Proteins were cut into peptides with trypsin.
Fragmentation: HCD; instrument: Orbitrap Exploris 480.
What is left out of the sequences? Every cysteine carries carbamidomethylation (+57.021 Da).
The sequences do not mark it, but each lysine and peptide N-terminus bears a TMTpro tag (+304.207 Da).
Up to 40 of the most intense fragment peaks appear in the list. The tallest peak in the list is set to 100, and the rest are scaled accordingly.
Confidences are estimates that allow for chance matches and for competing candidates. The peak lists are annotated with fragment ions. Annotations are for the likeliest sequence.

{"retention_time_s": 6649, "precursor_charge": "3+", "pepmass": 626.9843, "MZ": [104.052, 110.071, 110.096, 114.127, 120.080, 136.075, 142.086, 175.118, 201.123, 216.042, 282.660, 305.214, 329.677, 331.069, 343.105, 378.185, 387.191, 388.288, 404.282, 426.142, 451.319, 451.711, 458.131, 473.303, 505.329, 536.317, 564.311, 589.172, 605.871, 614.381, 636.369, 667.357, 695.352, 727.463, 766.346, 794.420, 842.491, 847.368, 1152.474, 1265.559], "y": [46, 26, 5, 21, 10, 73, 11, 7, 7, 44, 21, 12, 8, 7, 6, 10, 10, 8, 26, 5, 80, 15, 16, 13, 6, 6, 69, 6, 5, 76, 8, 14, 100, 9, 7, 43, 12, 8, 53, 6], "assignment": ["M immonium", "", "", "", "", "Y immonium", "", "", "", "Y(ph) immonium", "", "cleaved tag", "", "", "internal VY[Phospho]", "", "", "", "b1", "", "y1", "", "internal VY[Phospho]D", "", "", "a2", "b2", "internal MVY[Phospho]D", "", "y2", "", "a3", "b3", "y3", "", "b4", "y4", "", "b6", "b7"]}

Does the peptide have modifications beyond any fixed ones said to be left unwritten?
Affirmative: phosphorylation on Y5.

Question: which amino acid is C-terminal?
Lysine, written K.

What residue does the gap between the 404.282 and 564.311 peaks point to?
Taking the difference yields 160.029, in agreement with cysteine (C) with carbamidomethylation, residue mass 160.031.

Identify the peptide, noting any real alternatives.
VCMVY[Phospho]DLYK (firm, 99%)

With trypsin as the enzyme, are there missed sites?
Zero missed sites.